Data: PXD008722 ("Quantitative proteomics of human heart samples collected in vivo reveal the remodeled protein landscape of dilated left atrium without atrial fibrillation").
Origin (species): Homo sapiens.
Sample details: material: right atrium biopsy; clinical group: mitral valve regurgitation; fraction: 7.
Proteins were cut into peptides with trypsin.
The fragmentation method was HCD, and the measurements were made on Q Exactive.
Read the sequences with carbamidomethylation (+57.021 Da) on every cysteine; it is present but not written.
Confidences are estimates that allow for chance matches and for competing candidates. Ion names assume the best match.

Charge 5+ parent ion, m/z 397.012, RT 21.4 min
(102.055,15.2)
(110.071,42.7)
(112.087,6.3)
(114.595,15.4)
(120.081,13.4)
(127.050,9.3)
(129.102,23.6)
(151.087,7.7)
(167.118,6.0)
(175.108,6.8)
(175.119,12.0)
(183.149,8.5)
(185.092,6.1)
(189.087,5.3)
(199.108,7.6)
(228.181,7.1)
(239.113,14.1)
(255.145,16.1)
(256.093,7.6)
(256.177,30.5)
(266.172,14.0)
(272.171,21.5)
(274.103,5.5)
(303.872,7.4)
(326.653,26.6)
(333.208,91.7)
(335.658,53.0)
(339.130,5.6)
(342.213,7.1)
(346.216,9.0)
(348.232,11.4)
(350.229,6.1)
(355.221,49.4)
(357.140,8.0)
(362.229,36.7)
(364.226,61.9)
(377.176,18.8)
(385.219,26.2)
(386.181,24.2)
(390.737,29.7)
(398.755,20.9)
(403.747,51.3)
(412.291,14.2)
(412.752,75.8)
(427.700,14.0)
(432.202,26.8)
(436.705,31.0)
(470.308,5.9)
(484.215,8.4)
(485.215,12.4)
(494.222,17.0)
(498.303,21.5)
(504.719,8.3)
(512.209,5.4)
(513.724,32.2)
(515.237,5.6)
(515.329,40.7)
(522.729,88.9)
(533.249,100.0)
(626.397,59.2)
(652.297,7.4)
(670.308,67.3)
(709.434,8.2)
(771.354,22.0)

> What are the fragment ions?
533.249 y4, 522.729 y9++, 412.752 b7++, 670.308 y5, 364.226 b6++, 626.397 b5, 335.658 y5++, 403.747 b7-H2O++, 355.221 b6-H2O++, 110.071 imm H, 513.724 y9-H2O++, 436.705 y7++, 256.177 b2, 432.202 y3, 326.653 y5-H2O++, 385.219 b3, 386.181 y6++, 771.354 y6, 272.171 y2, 498.303 b4, 377.176 y6-H2O++, 494.222 y8++, 255.145 y2-NH3, 102.055 imm E, 239.113 internal TH, 427.700 y7-H2O++, 120.081 b2-NH3++, 485.215 y8-H2O++, 175.119 y1, 709.434 b6-H2O, 256.093 internal GDT-H2O, 199.108 internal TP, 652.297 y5-H2O, 228.181 a2, 112.087 imm R-NH3, 470.308 a4, 515.237 y4-H2O, 274.103 internal GDT

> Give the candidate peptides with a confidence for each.
RVELKTPLGDTTHTCPR, probability 0.99

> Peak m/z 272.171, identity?
At m/z 272.171: y2, corresponding to the last 2 residues (PR), charge 1+.